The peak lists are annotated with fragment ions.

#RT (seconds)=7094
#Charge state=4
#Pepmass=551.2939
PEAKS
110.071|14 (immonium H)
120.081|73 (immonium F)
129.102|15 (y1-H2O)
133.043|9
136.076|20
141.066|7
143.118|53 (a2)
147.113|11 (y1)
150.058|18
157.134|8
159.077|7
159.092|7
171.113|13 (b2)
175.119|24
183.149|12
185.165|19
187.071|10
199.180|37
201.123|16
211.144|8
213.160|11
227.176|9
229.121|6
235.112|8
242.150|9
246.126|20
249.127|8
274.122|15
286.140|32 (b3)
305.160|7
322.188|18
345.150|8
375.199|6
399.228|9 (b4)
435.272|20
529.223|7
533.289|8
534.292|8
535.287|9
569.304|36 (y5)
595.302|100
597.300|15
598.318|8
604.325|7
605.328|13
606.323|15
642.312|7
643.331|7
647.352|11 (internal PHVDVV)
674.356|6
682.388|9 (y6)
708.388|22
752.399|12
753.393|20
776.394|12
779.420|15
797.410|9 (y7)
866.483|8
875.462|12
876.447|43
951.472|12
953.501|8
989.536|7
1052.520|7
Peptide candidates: {"GLDIPHVDVVVNFDIPTHSK": "fairly high"}
Backbone bonds with an ion: 7 of 19
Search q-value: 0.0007
Protein match: Probable ATP-dependent RNA helicase DDX47 (Ddx47, Q9CWX9)

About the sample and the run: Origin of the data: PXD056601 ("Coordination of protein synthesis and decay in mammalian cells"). Taxon: Mus musculus. The peptides result from digestion with trypsin. Instrument: Orbitrap Exploris 480 (fragmentation by HCD).